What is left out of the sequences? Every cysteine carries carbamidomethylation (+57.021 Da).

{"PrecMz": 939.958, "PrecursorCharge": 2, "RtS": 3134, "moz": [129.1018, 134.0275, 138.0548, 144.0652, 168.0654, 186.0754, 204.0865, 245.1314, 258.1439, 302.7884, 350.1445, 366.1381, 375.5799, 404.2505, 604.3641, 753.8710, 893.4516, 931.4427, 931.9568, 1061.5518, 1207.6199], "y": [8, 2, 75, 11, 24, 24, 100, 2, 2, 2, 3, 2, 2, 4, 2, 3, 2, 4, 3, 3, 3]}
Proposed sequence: MLENKDNETAESIKEK
Probability correct: 0.60
Alternative assignments: none close
Precursor neutral mass: 1877.901 Da
Assigned peaks:
404.2505 → y3
604.3641 → y5
245.1314 → b2
129.1018 → y1-H2O
258.1439 → y2-H2O
931.4427 → prec-NH3(2+)

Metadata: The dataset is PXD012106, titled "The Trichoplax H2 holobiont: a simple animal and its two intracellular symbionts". The sample was prepared from Trichoplax sp. H2. The sample: material: whole animals. Proteins were digested with trypsin. Spectra from Q Exactive, fragmentation method HCD.